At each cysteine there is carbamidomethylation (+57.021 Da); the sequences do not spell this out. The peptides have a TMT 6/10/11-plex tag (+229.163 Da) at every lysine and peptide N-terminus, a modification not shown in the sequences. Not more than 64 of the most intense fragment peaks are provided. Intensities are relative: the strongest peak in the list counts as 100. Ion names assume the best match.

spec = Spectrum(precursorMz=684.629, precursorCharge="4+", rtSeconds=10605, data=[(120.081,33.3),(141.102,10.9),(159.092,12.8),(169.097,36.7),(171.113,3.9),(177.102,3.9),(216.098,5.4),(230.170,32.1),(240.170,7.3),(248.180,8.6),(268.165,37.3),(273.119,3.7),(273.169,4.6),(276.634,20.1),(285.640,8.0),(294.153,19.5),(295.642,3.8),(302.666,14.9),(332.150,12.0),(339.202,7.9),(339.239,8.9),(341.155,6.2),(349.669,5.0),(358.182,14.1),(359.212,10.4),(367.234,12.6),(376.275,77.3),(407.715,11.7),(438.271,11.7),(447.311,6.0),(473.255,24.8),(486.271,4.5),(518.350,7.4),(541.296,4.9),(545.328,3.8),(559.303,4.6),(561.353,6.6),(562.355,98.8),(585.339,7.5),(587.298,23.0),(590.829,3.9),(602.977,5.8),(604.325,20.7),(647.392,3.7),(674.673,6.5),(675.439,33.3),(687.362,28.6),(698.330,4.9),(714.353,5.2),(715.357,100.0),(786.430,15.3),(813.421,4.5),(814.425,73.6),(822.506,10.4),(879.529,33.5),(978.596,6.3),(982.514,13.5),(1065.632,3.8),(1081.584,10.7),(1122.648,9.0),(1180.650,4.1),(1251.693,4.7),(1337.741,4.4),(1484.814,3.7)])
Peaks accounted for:
- 376.275: y1 +K
- 562.355: y2 +W
- 675.439: y3 +L
- 822.506: y4 +F
- 879.529: y5 +G
- 978.596: y6 +V
- 1065.632: y7 +S
- 1122.648: y8 +G
- 1337.741: y10 +SQ
- 1484.814: y11 +F
- 359.212: b1 +E
- 473.255: b2 +N
- 587.298: b3 +N
- 715.357: b4 +Q
- 814.425: b5 +V
- 982.514: b7 +PA
- 1081.584: b8 +V
- 1180.650: b9 +V
- 1251.693: b10 +A
- 545.328: y2-NH3
- 273.169: y2-NH3(2+)
- 698.330: b4-NH3
- 559.303: a3
- 687.362: a4
- 786.430: a5
- 141.102: internal PA-CO
- 169.097: internal PA
- 171.113: internal AV
- 216.098: internal SQ
- 268.165: internal VPA
- 273.119: internal SQG
- 367.234: internal VPAV
- 438.271: internal PAVVA
- 585.339: internal PAVVAF
- 120.081: imm. F
- 159.092: imm. W
- 230.170: intact tag
Peptide call: ENNQVPAVVAFSQGSVGFLWK [almost certain, 99%]
Calculated monoisotopic mass: 2734.4848 Da
Share of listed intensity explained: 78%
Observed mass: 2734.487 Da

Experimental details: organism=Homo sapiens. Sample conditions: material: lung tissue; clinical group: never-smoker lung adenocarcinoma without EGFR or ALK alteration; extract: tryptic peptides, high-pH reversed-phase fraction, global proteome; fraction: 19. The protease used was trypsin. Note that the data were acquired on Q Exactive with HCD fragmentation.